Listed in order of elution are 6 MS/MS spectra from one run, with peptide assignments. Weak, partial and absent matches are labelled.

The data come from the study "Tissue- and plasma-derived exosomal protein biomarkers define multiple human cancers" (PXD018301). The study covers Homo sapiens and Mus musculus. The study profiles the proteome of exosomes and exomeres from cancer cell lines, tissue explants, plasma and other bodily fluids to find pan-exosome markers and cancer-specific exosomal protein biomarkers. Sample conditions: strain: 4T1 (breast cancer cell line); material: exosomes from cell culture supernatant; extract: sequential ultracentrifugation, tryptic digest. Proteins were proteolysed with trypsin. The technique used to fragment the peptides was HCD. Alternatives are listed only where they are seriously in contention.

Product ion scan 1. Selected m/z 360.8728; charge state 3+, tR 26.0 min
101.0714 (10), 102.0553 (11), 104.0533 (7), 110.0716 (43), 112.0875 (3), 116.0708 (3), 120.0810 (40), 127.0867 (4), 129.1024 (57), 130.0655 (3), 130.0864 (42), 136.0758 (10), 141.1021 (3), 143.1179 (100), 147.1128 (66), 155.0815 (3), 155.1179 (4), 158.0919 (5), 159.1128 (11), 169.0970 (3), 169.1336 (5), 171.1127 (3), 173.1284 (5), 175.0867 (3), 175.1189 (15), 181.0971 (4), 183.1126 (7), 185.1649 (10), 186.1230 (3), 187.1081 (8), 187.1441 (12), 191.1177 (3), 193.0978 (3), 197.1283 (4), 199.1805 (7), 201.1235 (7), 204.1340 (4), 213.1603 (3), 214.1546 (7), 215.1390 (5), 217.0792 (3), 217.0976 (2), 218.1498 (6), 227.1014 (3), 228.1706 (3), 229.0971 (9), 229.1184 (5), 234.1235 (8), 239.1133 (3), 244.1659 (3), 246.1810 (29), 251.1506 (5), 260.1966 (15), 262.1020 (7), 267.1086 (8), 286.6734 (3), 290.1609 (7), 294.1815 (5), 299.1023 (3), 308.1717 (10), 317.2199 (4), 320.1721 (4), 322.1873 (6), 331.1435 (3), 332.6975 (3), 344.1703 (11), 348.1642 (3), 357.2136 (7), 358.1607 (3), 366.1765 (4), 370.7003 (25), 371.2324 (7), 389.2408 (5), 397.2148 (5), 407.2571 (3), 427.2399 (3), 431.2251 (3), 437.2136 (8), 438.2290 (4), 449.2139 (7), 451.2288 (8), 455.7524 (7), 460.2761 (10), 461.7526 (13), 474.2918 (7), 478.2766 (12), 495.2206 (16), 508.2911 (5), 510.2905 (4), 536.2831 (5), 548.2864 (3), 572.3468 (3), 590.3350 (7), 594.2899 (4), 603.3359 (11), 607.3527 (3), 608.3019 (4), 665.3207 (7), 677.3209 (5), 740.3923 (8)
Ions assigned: y1 at 147.1128, y2 at 246.1810, y4 at 474.2918, y5 at 603.3359, y6 at 740.3923, y6²⁺ at 370.7003, y7²⁺ at 427.2399, y8²⁺ at 455.7524, b1 at 171.1127, b4 at 478.2766, y1-H2O at 129.1024, y1-NH3 at 130.0864, y2-H2O at 228.1706, y3-H2O at 357.2136, a1 at 143.1179, GLH internal at 308.1717, HEV-H2O internal at 348.1642, EVE internal at 358.1607, HEV internal at 366.1765, GLHE internal at 437.2136, HEVE internal at 495.2206, immonium E at 102.0553, immonium H at 110.0716
Hits:
1. [Carbamidomethyl]-IGLHEVEVK (probable, 85%)
Precursor error: -0.9 ppm

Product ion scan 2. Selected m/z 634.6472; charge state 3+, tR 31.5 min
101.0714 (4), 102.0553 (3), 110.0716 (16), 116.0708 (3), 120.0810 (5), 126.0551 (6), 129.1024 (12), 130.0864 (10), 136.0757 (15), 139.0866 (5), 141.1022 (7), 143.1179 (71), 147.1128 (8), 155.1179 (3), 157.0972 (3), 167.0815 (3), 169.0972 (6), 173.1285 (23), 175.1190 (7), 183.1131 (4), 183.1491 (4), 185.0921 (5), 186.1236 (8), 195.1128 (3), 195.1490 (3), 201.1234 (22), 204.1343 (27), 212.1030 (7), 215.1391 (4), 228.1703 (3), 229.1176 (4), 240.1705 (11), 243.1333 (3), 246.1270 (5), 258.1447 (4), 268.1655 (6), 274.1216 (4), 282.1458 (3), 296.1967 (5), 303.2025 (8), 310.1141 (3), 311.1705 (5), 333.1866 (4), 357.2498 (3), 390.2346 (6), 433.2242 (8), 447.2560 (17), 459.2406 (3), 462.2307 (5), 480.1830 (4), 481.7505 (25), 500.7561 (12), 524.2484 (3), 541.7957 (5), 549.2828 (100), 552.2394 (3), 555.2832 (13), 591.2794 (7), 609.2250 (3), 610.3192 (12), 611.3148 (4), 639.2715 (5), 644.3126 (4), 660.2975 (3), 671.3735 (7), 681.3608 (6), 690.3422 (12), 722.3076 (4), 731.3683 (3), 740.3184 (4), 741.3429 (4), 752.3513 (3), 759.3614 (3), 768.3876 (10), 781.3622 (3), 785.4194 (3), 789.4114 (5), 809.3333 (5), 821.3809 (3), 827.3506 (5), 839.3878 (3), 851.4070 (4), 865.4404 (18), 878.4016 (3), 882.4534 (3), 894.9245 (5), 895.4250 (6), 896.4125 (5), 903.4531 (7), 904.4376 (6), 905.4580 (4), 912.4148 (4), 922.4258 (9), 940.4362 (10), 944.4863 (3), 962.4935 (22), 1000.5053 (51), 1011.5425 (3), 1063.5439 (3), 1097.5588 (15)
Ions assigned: no assignments
Hits: none found

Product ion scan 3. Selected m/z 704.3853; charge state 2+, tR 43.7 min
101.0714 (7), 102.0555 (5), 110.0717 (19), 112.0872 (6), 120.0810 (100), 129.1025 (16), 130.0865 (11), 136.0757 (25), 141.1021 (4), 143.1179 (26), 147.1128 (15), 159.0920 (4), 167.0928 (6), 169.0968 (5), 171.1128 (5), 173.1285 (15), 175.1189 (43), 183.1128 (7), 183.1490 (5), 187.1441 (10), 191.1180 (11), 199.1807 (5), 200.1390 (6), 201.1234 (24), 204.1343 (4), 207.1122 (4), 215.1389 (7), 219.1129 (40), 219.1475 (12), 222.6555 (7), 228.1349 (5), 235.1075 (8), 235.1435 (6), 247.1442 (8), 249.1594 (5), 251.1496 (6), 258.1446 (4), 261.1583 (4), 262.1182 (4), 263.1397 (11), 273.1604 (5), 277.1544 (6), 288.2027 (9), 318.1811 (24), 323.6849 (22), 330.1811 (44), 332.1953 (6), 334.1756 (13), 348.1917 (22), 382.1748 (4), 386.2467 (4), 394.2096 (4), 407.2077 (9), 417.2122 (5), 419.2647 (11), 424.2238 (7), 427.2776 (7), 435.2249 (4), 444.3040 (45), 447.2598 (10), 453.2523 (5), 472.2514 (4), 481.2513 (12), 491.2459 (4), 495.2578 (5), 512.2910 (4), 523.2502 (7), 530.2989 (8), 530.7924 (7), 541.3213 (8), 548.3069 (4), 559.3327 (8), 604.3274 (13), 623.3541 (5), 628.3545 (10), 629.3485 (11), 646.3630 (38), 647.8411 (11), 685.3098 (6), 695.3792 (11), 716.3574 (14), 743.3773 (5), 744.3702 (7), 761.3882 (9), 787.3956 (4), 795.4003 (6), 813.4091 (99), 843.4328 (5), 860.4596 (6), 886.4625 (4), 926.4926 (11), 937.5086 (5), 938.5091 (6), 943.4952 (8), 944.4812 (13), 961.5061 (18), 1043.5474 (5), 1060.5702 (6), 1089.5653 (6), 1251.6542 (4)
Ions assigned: y1 at 175.1189, y3 at 444.3040, y4 at 559.3327, y5 at 646.3630, y6 at 761.3882, y7 at 860.4596, y8 at 961.5061, y8²⁺ at 481.2513, y9 at 1060.5702, y9²⁺ at 530.7924, y10²⁺ at 604.3274, y11²⁺ at 647.8411, b2 at 201.1234, b3 at 348.1917, b4 at 447.2598, b5 at 548.3069, y3-NH3 at 427.2776, y4-H2O at 541.3213, y5-H2O at 628.3545, y6-H2O at 743.3773, y6-NH3 at 744.3702, y7-NH3 at 843.4328, y8-H2O at 943.4952, y8-NH3 at 944.4812, y8-H2O²⁺ at 472.2514, y9-NH3 at 1043.5474, b2-H2O at 183.1128, b3-H2O at 330.1811, b5-H2O at 530.2989, a2 at 173.1285, a4 at 419.2647, p-H2O²⁺ at 695.3792, SF-CO internal at 207.1122, FV-CO internal at 219.1475, SF internal at 235.1075, FV internal at 247.1442, SFV internal at 334.1756, SFVT internal at 435.2249, immonium R-NH3 at 112.0872, immonium F at 120.0810
Hits:
1. LSFVTVDSN[Deamidated]LRR (secure, 98%)
Precursor error: +3.0 ppm

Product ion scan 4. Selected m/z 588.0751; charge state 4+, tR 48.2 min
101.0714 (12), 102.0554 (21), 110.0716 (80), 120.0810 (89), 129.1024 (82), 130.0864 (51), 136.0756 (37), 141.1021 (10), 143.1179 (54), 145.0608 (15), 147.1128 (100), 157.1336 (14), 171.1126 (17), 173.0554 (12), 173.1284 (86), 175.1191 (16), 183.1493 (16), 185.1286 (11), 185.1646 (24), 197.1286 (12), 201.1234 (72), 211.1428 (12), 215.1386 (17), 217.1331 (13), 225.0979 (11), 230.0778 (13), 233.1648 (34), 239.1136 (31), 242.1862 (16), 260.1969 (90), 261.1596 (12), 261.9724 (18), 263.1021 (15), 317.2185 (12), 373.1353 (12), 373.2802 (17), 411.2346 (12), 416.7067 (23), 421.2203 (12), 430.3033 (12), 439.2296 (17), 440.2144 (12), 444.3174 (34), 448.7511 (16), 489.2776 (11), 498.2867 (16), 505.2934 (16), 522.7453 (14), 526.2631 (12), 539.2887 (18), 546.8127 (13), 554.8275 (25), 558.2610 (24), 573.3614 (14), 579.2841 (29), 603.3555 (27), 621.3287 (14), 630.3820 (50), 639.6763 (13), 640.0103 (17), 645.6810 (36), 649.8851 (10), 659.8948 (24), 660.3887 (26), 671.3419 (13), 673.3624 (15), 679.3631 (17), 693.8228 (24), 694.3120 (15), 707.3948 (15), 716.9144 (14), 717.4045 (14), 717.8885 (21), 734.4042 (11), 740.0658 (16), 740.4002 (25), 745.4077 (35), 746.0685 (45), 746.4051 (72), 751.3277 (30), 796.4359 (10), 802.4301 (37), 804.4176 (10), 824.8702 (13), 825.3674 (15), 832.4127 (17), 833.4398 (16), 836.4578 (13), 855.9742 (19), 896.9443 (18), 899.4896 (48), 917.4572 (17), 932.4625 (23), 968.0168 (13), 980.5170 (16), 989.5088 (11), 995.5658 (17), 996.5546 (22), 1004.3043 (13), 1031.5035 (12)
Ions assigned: y1 at 147.1128, y2 at 260.1969, y3 at 373.2802, y4 at 444.3174, y5 at 573.3614, y6 at 630.3820, y7 at 745.4077, y8 at 802.4301, y9 at 917.4572, y10 at 1031.5035, y16²⁺ at 855.9742, y17²⁺ at 899.4896, y18²⁺ at 968.0168, y18³⁺ at 645.6810, y19³⁺ at 679.3631, y21³⁺ at 746.0685, b2 at 201.1234, b9²⁺ at 505.2934, b10²⁺ at 554.8275, b11²⁺ at 603.3555, b12²⁺ at 659.8948, b13²⁺ at 716.9144, y1-H2O at 129.1024, y1-NH3 at 130.0864, y2-H2O at 242.1862, y14-NH3²⁺ at 740.4002, a2 at 173.1284, DG-CO internal at 145.0608, AI-CO internal at 157.1336, DG internal at 173.0554, PI-CO internal at 183.1493, AI internal at 185.1286, VP internal at 197.1286, PI internal at 211.1428, LT internal at 215.1386, HS internal at 225.0979, ND internal at 230.0778, TH internal at 239.1136, N[Deamidated]GEA internal at 373.1353, SLTH internal at 439.2296, PIND internal at 440.2144, immonium E at 102.0554, immonium H at 110.0716, y21³⁺ isotope at 746.4051
Hits:
1. ISLTHSLTRVPINDGN[Deamidated]GEAILK (secure, 99%)
Precursor error: +0.6 ppm

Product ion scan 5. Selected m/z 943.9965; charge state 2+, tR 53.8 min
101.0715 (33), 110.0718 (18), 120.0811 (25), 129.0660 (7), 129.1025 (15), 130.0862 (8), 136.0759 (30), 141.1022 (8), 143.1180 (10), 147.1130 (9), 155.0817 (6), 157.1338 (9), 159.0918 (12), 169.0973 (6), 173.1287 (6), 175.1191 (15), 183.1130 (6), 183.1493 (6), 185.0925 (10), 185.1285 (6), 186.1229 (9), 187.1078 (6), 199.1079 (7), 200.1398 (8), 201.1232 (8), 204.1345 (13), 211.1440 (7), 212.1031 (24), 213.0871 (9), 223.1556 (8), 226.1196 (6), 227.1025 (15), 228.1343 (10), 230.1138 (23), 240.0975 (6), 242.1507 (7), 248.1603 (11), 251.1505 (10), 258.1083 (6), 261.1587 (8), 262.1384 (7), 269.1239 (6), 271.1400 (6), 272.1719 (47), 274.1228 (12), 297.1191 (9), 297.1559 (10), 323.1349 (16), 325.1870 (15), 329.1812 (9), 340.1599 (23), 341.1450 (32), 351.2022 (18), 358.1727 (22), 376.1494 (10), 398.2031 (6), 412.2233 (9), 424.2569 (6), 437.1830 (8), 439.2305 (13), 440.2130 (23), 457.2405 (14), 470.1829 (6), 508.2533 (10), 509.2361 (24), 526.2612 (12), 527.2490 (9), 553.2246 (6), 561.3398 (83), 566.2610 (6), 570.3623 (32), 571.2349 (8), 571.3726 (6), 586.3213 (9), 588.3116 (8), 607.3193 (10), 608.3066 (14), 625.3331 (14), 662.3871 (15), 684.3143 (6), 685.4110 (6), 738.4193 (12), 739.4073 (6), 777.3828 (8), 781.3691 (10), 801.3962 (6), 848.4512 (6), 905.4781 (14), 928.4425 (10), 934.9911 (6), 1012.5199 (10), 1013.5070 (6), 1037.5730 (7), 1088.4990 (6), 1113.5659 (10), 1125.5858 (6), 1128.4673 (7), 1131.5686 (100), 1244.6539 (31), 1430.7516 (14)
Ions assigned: no assignments
Hits: no peptide assigned

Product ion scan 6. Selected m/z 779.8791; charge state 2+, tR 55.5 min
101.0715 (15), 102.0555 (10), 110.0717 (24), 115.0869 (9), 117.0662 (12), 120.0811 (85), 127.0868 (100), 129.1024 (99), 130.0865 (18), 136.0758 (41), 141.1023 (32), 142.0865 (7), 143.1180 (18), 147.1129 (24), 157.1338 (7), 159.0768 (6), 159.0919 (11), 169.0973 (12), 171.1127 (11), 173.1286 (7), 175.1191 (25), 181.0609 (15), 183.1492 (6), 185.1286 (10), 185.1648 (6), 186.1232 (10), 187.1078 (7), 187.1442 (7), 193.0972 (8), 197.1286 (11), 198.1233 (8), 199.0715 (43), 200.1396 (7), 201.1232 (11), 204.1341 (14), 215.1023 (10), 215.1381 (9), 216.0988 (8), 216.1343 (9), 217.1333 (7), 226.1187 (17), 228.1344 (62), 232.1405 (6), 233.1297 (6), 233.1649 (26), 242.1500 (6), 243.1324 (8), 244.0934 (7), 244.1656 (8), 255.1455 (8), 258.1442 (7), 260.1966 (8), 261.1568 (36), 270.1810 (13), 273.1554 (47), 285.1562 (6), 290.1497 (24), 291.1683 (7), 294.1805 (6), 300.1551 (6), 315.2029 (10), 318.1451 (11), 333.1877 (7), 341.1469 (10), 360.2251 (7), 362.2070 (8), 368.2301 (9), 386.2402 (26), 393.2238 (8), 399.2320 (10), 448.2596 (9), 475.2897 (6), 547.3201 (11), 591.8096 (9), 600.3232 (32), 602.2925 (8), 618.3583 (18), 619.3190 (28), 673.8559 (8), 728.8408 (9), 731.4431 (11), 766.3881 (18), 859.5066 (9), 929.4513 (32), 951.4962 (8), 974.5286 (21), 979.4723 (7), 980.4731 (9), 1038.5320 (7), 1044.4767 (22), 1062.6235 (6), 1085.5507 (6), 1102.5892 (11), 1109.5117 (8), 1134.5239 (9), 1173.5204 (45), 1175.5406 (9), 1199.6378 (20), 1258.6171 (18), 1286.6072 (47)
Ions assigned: y1 at 175.1191, y3 at 393.2238, y5 at 619.3190, y6 at 766.3881, y7 at 929.4513, y8 at 1044.4767, y9 at 1173.5204, y10 at 1286.6072, b2 at 273.1554, b3 at 386.2402, y5-NH3 at 602.2925, b2-H2O at 255.1455, b3-H2O at 368.2301, immonium E at 102.0555, immonium F at 120.0811, immonium Y at 136.0758
Hits:
1. SK[Carbamidomethyl]IEDYFPEFAR (outside chance, 35%)
2. [Carbamidomethyl]-SKIEDYFPEFAR (outside chance, 35%)
Same sequence; the site is what is uncertain.